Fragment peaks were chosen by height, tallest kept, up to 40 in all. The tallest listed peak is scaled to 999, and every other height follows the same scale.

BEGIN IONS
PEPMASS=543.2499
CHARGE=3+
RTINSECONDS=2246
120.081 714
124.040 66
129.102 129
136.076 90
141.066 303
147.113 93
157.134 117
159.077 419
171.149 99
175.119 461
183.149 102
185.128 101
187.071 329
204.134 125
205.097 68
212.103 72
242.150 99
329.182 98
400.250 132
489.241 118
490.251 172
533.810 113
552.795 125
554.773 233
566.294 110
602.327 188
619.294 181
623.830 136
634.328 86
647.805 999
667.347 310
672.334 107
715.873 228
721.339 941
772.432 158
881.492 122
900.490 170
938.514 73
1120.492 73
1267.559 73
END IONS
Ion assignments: 175.119 -> y1 +R, 566.294 -> y4 +LYD, 490.251 -> y8++, 554.773 -> y9++ +E, 619.294 -> y10++ +E, 647.805 -> y11++ +G, 721.339 -> y12++ +F, 187.071 -> b2 +GE, 159.077 -> a2, 205.097 -> int. FG, 120.081 -> F immonium, 136.076 -> Y immonium
Leading candidate: GEFGEEAARDLYDR
Confidence: firm
Modifications: none; Calculated mass: 1626.7274 Da; Precursor error: +0.3 ppm; Bond coverage: 7 of 13; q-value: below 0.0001; From protein: Halogenase (FRAAL4634, Q0RGW0); Position in protein: 330-343; Precursor neutral mass: 1626.728 Da
Probably co-isolated: LAGAGLLAGGER (2+, m/z 542.81): 185.128 -> b2, 242.150 -> b3, 489.241 -> y5, 602.327 -> y6, 772.432 -> y8, 900.490 -> y10

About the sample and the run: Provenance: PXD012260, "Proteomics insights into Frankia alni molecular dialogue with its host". Species sampled: Frankia alni ACN14a. Experimental condition: strain: ACN14a. Digestion of the proteins employed trypsin. The experiment used Q Exactive as its mass spectrometer.